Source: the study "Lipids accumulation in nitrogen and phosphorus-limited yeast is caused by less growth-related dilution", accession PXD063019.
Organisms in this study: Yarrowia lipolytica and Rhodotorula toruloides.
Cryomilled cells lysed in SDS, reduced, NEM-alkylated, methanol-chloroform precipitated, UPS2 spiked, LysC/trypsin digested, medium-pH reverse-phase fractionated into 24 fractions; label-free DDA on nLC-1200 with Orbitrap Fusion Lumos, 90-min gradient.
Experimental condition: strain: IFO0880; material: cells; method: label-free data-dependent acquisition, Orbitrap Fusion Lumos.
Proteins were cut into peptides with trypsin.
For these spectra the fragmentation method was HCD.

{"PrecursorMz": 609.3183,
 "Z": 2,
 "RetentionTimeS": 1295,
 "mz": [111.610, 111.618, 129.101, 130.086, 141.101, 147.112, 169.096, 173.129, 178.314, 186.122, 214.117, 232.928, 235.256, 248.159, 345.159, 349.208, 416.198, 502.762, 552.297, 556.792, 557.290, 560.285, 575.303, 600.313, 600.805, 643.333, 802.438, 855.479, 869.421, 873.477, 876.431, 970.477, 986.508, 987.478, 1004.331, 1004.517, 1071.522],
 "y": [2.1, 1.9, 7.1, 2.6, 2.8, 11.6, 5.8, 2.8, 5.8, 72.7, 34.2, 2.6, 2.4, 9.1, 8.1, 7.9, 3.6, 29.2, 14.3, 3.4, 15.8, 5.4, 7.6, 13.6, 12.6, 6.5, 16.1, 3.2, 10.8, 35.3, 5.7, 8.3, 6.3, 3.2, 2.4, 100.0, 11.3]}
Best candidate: NVMAARPETTK
Certainty: 0.99
Alternative assignments: n/a
Modifications: none
Elemental formula: C50H88N16O17S
Calculated mass: 1216.6234 Da
Precursor error: -1.1 ppm
Intensity explained: 91%
Bonds covered: 8 of 10
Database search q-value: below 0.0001
Measured neutral mass: 1216.622 Da
Specificity: one end was not made by the enzyme
Peak assignments: 147.11 = y_1 | 248.16 = y_2 | 349.21 = y_3 | 575.30 = y_5 | 802.44 = y_7 | 873.48 = y_8 | 1004.52 = y_9 | 502.76 = y_9²⁺ | 552.30 = y_10²⁺ | 214.12 = b_2 | 345.16 = b_3 | 416.20 = b_4 | 643.33 = b_6 | 869.42 = b_8 | 970.48 = b_9 | 1071.52 = b_10 | 129.10 = y_1-H2O | 130.09 = y_1-NH3 | 557.29 = y_5-H2O | 986.51 = y_9-H2O | 987.48 = y_9-NH3 | 186.12 = a_2 | 600.31 = p-H2O²⁺ | 600.81 = p-NH3²⁺